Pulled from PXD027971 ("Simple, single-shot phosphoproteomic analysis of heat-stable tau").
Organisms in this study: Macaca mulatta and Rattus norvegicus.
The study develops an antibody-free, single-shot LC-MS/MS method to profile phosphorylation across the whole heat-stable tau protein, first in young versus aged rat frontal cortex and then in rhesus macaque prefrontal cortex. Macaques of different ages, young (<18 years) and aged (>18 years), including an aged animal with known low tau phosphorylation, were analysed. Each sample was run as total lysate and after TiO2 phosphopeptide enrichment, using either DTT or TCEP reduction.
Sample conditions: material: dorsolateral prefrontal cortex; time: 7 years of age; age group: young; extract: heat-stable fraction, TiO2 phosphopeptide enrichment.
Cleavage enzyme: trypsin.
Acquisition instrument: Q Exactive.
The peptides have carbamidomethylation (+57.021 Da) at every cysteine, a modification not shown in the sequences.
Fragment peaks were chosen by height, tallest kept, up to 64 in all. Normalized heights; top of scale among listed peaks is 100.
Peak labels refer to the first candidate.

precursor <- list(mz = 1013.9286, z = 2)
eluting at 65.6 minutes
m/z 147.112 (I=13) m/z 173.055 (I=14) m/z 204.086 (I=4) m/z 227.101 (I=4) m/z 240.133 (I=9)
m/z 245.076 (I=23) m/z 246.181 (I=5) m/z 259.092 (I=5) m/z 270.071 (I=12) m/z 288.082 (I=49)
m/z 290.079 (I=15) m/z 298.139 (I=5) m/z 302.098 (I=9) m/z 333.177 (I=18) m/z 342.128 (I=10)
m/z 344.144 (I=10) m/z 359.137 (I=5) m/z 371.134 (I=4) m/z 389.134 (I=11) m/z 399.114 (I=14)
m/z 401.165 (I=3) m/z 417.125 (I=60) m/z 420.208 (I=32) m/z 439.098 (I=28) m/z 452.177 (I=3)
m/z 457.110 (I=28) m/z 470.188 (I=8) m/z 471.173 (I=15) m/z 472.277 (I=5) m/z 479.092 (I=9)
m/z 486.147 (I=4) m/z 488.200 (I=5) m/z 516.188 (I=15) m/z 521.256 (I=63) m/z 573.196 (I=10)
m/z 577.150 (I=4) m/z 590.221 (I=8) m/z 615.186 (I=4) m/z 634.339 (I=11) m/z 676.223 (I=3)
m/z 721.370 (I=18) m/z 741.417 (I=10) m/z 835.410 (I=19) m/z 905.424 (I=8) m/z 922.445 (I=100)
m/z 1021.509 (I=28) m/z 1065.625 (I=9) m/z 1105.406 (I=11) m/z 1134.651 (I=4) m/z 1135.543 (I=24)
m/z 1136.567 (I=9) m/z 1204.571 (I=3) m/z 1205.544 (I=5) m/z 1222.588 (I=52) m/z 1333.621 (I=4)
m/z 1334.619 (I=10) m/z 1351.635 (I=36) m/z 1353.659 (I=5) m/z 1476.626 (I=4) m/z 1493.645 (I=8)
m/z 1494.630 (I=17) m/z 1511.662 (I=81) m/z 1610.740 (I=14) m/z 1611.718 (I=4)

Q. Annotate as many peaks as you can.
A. 147.112 is y1 +K, 333.177 is y3 +GE, 420.208 is y4 +S, 521.256 is y5 +T, 634.339 is y6 +I, 721.370 is y7 +S, 835.410 is y8 +N, 922.445 is y9 +S, 1021.509 is y10 +V, 1222.588 is y12 +SN, 1351.635 is y13 +E, 1511.662 is y14 +C, 1610.740 is y15 +V, 173.055 is b2 +DG, 288.082 is b3 +D, 417.125 is b4 +E, 516.188 is b5 +V, 676.223 is b6 +C, 1105.406 is b10, 905.424 is y9-NH3, 1204.571 is y12-H2O, 1333.621 is y13-H2O, 1493.645 is y14-H2O, 1494.630 is y14-NH3, 270.071 is b3-H2O, 399.114 is b4-H2O, 488.200 is a5, 245.076 is DE internal, 290.079 is CE internal, 302.098 is GDE internal, 344.144 is DEV internal, 401.165 is GDEV internal

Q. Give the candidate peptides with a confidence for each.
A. DGDEVCESNVSNSITSGEK
Assignment confidence: 99%

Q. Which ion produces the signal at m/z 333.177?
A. The signal at m/z 333.177 corresponds to y3, namely the last 3 residues (GEK), charge 1+.

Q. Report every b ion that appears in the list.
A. b2, b3, b4, b5, b6 and b10.

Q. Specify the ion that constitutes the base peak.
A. m/z: 922.445 | Ion: y9 | Description: the last 9 residues (SNSITSGEK), charge 1+

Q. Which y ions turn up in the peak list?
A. y1, y3, y4, y5, y6, y7, y8, y9, y10, y12, y13, y14 and y15.